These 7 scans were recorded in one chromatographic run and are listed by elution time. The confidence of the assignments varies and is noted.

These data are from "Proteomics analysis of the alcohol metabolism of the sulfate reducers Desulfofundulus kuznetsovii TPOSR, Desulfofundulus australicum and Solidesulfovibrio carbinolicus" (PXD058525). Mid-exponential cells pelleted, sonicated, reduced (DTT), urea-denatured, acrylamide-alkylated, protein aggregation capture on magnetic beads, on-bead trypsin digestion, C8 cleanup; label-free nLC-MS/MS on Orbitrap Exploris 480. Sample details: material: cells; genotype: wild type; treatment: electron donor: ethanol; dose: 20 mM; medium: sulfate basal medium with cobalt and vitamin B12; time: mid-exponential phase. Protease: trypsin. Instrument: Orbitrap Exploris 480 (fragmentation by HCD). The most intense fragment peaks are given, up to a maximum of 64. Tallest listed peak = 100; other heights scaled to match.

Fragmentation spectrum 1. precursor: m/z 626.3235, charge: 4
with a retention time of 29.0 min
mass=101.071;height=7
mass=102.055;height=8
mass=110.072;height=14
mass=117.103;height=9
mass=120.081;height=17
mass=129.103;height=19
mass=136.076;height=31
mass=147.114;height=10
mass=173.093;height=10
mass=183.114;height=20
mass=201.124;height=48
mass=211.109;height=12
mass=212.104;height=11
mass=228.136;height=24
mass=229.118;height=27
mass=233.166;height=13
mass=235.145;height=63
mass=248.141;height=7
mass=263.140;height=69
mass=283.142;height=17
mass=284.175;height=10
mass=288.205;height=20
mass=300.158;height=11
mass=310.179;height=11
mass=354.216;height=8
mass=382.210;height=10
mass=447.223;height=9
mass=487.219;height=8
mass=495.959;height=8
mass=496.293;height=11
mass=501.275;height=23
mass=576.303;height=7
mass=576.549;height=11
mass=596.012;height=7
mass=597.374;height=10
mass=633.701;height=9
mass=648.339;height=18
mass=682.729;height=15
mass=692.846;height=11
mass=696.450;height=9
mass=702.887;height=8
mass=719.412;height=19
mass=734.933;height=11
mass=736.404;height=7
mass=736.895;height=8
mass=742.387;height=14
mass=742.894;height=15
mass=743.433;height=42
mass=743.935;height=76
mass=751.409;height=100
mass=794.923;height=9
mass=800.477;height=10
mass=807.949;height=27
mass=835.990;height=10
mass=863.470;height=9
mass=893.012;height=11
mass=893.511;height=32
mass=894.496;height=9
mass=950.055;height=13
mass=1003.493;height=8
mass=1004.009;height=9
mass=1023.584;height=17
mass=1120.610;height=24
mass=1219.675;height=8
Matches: {"EAPAKPGPAAEVEYDDFAKLDLR": "60%"}
Fragment ions:
mass=101.071;height=7 unknown
mass=102.055;height=8 a1
mass=110.072;height=14 unknown
mass=117.103;height=9 unknown
mass=120.081;height=17 immonium F
mass=129.103;height=19 unknown
mass=136.076;height=31 immonium Y
mass=147.114;height=10 unknown
mass=173.093;height=10 a2
mass=183.114;height=20 unknown
mass=201.124;height=48 unknown
mass=211.109;height=12 unknown
mass=212.104;height=11 unknown
mass=228.136;height=24 unknown
mass=229.118;height=27 unknown
mass=233.166;height=13 unknown
mass=235.145;height=63 unknown
mass=248.141;height=7 unknown
mass=263.140;height=69 unknown
mass=283.142;height=17 unknown
mass=284.175;height=10 unknown
mass=288.205;height=20 y2
mass=300.158;height=11 unknown
mass=310.179;height=11 unknown
mass=354.216;height=8 unknown
mass=382.210;height=10 unknown
mass=447.223;height=9 unknown
mass=487.219;height=8 unknown
mass=495.959;height=8 unknown
mass=496.293;height=11 unknown
mass=501.275;height=23 unknown
mass=576.303;height=7 b6-18
mass=576.549;height=11 unknown
mass=596.012;height=7 unknown
mass=597.374;height=10 unknown
mass=633.701;height=9 unknown
mass=648.339;height=18 unknown
mass=682.729;height=15 unknown
mass=692.846;height=11 y11^2+
mass=696.450;height=9 unknown
mass=702.887;height=8 unknown
mass=719.412;height=19 unknown
mass=734.933;height=11 unknown
mass=736.404;height=7 unknown
mass=736.895;height=8 unknown
mass=742.387;height=14 y12^2+
mass=742.894;height=15 y12^2+ isotope
mass=743.433;height=42 unknown
mass=743.935;height=76 unknown
mass=751.409;height=100 unknown
mass=794.923;height=9 unknown
mass=800.477;height=10 unknown
mass=807.949;height=27 unknown
mass=835.990;height=10 unknown
mass=863.470;height=9 unknown
mass=893.012;height=11 unknown
mass=893.511;height=32 unknown
mass=894.496;height=9 unknown
mass=950.055;height=13 unknown
mass=1003.493;height=8 y18^2+
mass=1004.009;height=9 unknown
mass=1023.584;height=17 unknown
mass=1120.610;height=24 unknown
mass=1219.675;height=8 unknown

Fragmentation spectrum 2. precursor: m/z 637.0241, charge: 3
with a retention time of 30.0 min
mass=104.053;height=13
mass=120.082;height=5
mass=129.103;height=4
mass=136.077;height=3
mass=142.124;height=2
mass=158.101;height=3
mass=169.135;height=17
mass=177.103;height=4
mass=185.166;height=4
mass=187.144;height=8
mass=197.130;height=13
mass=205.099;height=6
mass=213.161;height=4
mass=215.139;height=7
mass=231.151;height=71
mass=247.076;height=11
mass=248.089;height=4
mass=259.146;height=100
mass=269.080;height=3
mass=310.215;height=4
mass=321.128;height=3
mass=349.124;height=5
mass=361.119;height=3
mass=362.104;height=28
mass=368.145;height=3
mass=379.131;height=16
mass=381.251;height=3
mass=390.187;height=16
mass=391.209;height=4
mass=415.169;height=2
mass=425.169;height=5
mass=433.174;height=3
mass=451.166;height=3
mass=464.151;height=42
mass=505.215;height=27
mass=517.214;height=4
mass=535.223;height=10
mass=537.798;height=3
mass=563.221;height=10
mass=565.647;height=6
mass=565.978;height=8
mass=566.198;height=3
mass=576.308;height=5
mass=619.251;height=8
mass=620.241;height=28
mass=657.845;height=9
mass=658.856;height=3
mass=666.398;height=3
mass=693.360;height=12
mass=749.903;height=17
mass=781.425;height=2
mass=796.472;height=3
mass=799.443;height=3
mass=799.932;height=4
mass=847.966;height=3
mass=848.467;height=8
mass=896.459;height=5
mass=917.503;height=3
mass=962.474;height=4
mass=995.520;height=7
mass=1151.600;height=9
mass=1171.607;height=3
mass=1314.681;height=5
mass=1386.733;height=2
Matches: {"LTPVIAYGVVDDKLYSR": "99%"}
Modifications: none
Intensity explained: 20%
Order not fixed by the main ion series: L1-T2, G8-V9, K13-R17
Fragment ions:
mass=104.053;height=13 unknown
mass=120.082;height=5 unknown
mass=129.103;height=4 unknown
mass=136.077;height=3 immonium Y
mass=142.124;height=2 unknown
mass=158.101;height=3 unknown
mass=169.135;height=17 unknown
mass=177.103;height=4 unknown
mass=185.166;height=4 unknown
mass=187.144;height=8 a2
mass=197.130;height=13 b2-18
mass=205.099;height=6 unknown
mass=213.161;height=4 unknown
mass=215.139;height=7 b2
mass=231.151;height=71 unknown
mass=247.076;height=11 unknown
mass=248.089;height=4 unknown
mass=259.146;height=100 unknown
mass=269.080;height=3 unknown
mass=310.215;height=4 unknown
mass=321.128;height=3 unknown
mass=349.124;height=5 unknown
mass=361.119;height=3 unknown
mass=362.104;height=28 unknown
mass=368.145;height=3 unknown
mass=379.131;height=16 unknown
mass=381.251;height=3 unknown
mass=390.187;height=16 unknown
mass=391.209;height=4 y6^2+
mass=415.169;height=2 unknown
mass=425.169;height=5 unknown
mass=433.174;height=3 unknown
mass=451.166;height=3 unknown
mass=464.151;height=42 unknown
mass=505.215;height=27 unknown
mass=517.214;height=4 unknown
mass=535.223;height=10 unknown
mass=537.798;height=3 unknown
mass=563.221;height=10 unknown
mass=565.647;height=6 y15^3+
mass=565.978;height=8 y15^3+ isotope
mass=566.198;height=3 unknown
mass=576.308;height=5 y10^2+
mass=619.251;height=8 unknown
mass=620.241;height=28 unknown
mass=657.845;height=9 y11^2+
mass=658.856;height=3 unknown
mass=666.398;height=3 y5
mass=693.360;height=12 y12^2+
mass=749.903;height=17 y13^2+
mass=781.425;height=2 y6
mass=796.472;height=3 unknown
mass=799.443;height=3 y14^2+
mass=799.932;height=4 unknown
mass=847.966;height=3 y15^2+
mass=848.467;height=8 unknown
mass=896.459;height=5 y7
mass=917.503;height=3 unknown
mass=962.474;height=4 unknown
mass=995.520;height=7 y8
mass=1151.600;height=9 y10
mass=1171.607;height=3 unknown
mass=1314.681;height=5 y11
mass=1386.733;height=2 unknown

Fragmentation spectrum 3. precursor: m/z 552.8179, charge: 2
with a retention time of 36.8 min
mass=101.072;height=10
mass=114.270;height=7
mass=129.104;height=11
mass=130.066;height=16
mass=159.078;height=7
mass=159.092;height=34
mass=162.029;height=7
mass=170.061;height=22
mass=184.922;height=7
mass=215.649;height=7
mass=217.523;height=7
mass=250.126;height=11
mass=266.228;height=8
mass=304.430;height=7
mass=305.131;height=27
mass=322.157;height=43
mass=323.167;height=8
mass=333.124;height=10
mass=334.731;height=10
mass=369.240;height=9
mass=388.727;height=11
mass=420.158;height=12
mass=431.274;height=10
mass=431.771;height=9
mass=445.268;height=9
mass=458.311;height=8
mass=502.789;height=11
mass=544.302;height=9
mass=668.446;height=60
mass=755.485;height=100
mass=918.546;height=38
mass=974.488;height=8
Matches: {"WYSPLGLIR": "99%"}
Modifications: none
Intensity explained: 56%
Order not fixed by the main ion series: P4-L5, G6-R9
Fragment ions:
mass=101.072;height=10 unknown
mass=114.270;height=7 unknown
mass=129.104;height=11 unknown
mass=130.066;height=16 unknown
mass=159.078;height=7 unknown
mass=159.092;height=34 immonium W
mass=162.029;height=7 unknown
mass=170.061;height=22 unknown
mass=184.922;height=7 unknown
mass=215.649;height=7 unknown
mass=217.523;height=7 unknown
mass=250.126;height=11 unknown
mass=266.228;height=8 unknown
mass=304.430;height=7 unknown
mass=305.131;height=27 unknown
mass=322.157;height=43 a2
mass=323.167;height=8 unknown
mass=333.124;height=10 unknown
mass=334.731;height=10 y6^2+
mass=369.240;height=9 y7-18^2+
mass=388.727;height=11 unknown
mass=420.158;height=12 unknown
mass=431.274;height=10 unknown
mass=431.771;height=9 unknown
mass=445.268;height=9 unknown
mass=458.311;height=8 y4
mass=502.789;height=11 unknown
mass=544.302;height=9 p-17^2+
mass=668.446;height=60 y6
mass=755.485;height=100 y7
mass=918.546;height=38 y8
mass=974.488;height=8 unknown

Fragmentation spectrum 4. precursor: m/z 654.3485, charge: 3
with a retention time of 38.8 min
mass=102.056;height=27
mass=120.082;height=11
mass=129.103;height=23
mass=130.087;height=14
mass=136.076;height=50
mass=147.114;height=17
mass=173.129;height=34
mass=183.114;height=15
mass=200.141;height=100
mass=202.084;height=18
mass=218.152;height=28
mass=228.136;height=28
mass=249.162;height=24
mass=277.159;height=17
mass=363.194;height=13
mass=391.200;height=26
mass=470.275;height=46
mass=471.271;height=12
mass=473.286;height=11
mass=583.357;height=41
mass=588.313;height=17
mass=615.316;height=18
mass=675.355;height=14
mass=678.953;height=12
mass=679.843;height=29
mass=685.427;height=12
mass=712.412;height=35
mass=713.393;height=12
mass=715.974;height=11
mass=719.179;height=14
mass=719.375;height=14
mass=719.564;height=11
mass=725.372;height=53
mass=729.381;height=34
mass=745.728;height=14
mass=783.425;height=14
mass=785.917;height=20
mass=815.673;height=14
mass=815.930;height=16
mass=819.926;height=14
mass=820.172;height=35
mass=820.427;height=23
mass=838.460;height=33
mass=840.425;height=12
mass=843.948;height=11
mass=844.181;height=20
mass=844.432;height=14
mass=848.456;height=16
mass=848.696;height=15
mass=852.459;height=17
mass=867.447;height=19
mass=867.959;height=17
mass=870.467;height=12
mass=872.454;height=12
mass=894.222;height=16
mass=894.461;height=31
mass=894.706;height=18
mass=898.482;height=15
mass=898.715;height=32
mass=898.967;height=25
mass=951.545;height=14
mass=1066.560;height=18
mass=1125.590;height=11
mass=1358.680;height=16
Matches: {"NLYLVEYDLIHDVQAR": "99%"}
Modifications: none
Intensity explained: 38%
Order not fixed by the main ion series: N1-L2, V13-R16
Fragment ions:
mass=102.056;height=27 immonium E
mass=120.082;height=11 unknown
mass=129.103;height=23 unknown
mass=130.087;height=14 unknown
mass=136.076;height=50 immonium Y
mass=147.114;height=17 unknown
mass=173.129;height=34 unknown
mass=183.114;height=15 unknown
mass=200.141;height=100 a2
mass=202.084;height=18 unknown
mass=218.152;height=28 unknown
mass=228.136;height=28 b2
mass=249.162;height=24 unknown
mass=277.159;height=17 unknown
mass=363.194;height=13 y6^2+
mass=391.200;height=26 b3
mass=470.275;height=46 unknown
mass=471.271;height=12 unknown
mass=473.286;height=11 y4
mass=583.357;height=41 unknown
mass=588.313;height=17 y5
mass=615.316;height=18 y10^2+
mass=675.355;height=14 unknown
mass=678.953;height=12 unknown
mass=679.843;height=29 y11^2+
mass=685.427;height=12 unknown
mass=712.412;height=35 unknown
mass=713.393;height=12 unknown
mass=715.974;height=11 unknown
mass=719.179;height=14 unknown
mass=719.375;height=14 unknown
mass=719.564;height=11 unknown
mass=725.372;height=53 y6
mass=729.381;height=34 y12^2+
mass=745.728;height=14 unknown
mass=783.425;height=14 unknown
mass=785.917;height=20 y13^2+
mass=815.673;height=14 unknown
mass=815.930;height=16 unknown
mass=819.926;height=14 unknown
mass=820.172;height=35 unknown
mass=820.427;height=23 unknown
mass=838.460;height=33 y7
mass=840.425;height=12 unknown
mass=843.948;height=11 unknown
mass=844.181;height=20 unknown
mass=844.432;height=14 unknown
mass=848.456;height=16 unknown
mass=848.696;height=15 unknown
mass=852.459;height=17 unknown
mass=867.447;height=19 y14^2+
mass=867.959;height=17 unknown
mass=870.467;height=12 unknown
mass=872.454;height=12 unknown
mass=894.222;height=16 unknown
mass=894.461;height=31 unknown
mass=894.706;height=18 unknown
mass=898.482;height=15 unknown
mass=898.715;height=32 unknown
mass=898.967;height=25 unknown
mass=951.545;height=14 y8
mass=1066.560;height=18 y9
mass=1125.590;height=11 unknown
mass=1358.680;height=16 y11

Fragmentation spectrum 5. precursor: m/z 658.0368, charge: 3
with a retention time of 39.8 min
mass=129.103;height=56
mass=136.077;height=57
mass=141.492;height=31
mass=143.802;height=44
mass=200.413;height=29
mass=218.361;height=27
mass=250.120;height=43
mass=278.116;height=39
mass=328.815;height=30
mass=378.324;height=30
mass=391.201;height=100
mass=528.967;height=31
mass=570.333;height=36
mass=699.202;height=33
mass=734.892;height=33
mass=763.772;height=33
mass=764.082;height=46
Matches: {"NYLIPQGLAM(+15.99)LATPANLR": "60%"}
Fragment ions:
mass=129.103;height=56 unknown
mass=136.077;height=57 immonium Y
mass=141.492;height=31 unknown
mass=143.802;height=44 unknown
mass=200.413;height=29 unknown
mass=218.361;height=27 unknown
mass=250.120;height=43 a2
mass=278.116;height=39 b2
mass=328.815;height=30 unknown
mass=378.324;height=30 unknown
mass=391.201;height=100 b3
mass=528.967;height=31 unknown
mass=570.333;height=36 y5
mass=699.202;height=33 unknown
mass=734.892;height=33 y14^2+
mass=763.772;height=33 unknown
mass=764.082;height=46 unknown

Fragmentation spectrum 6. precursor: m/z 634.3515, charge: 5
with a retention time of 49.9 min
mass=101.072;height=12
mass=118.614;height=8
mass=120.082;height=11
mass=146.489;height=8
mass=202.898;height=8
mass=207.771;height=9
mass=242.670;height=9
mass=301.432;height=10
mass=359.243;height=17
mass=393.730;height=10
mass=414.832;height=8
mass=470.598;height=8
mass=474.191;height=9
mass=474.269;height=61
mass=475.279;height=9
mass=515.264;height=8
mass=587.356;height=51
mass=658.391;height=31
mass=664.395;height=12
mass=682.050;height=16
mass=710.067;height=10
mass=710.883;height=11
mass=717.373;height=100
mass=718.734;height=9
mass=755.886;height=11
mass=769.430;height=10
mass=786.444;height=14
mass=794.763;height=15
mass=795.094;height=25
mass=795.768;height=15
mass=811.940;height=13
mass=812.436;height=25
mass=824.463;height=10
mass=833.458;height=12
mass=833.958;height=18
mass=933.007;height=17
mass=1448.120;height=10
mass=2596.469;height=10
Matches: {"GQLFRDPRPIEEAIKAFGQLDQAIDAIR": "90%"}
Modifications: none
Intensity explained: 58%
Order not fixed by the main ion series: G1-D6, P7-I14, K15-D21, A26-R28
Fragment ions:
mass=101.072;height=12 immonium Q
mass=118.614;height=8 unknown
mass=120.082;height=11 immonium F
mass=146.489;height=8 unknown
mass=202.898;height=8 unknown
mass=207.771;height=9 unknown
mass=242.670;height=9 unknown
mass=301.432;height=10 unknown
mass=359.243;height=17 y3
mass=393.730;height=10 y7^2+
mass=414.832;height=8 unknown
mass=470.598;height=8 unknown
mass=474.191;height=9 unknown
mass=474.269;height=61 y4
mass=475.279;height=9 unknown
mass=515.264;height=8 unknown
mass=587.356;height=51 y5
mass=658.391;height=31 y6
mass=664.395;height=12 unknown
mass=682.050;height=16 unknown
mass=710.067;height=10 unknown
mass=710.883;height=11 b12-18^2+
mass=717.373;height=100 b6
mass=718.734;height=9 unknown
mass=755.886;height=11 unknown
mass=769.430;height=10 y7-17
mass=786.444;height=14 y7
mass=794.763;height=15 b21^3+
mass=795.094;height=25 b21^3+ isotope
mass=795.768;height=15 unknown
mass=811.940;height=13 b14^2+
mass=812.436;height=25 unknown
mass=824.463;height=10 unknown
mass=833.458;height=12 unknown
mass=833.958;height=18 unknown
mass=933.007;height=17 unknown
mass=1448.120;height=10 unknown
mass=2596.469;height=10 unknown

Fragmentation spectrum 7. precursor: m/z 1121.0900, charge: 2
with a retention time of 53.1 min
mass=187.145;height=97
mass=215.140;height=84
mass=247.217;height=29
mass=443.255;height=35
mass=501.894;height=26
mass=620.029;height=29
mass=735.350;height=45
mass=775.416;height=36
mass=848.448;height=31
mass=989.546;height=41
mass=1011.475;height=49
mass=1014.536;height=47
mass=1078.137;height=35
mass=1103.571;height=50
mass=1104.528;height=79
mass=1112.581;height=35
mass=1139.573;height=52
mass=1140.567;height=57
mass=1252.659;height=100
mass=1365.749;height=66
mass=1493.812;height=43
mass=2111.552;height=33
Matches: {"TLLDTGFQLLQYLEEDSKK": "90%"}
Modifications: none
Intensity explained: 62%
Order not fixed by the main ion series: T1-L2, L3-D4, T5-F7, Q11-Y12, E14-K19
Fragment ions:
mass=187.145;height=97 a2
mass=215.140;height=84 b2
mass=247.217;height=29 unknown
mass=443.255;height=35 b4
mass=501.894;height=26 unknown
mass=620.029;height=29 unknown
mass=735.350;height=45 y6
mass=775.416;height=36 unknown
mass=848.448;height=31 y7
mass=989.546;height=41 b9
mass=1011.475;height=49 unknown
mass=1014.536;height=47 unknown
mass=1078.137;height=35 unknown
mass=1103.571;height=50 unknown
mass=1104.528;height=79 unknown
mass=1112.581;height=35 p-17^2+
mass=1139.573;height=52 y9
mass=1140.567;height=57 y9 isotope
mass=1252.659;height=100 y10
mass=1365.749;height=66 y11
mass=1493.812;height=43 y12
mass=2111.552;height=33 unknown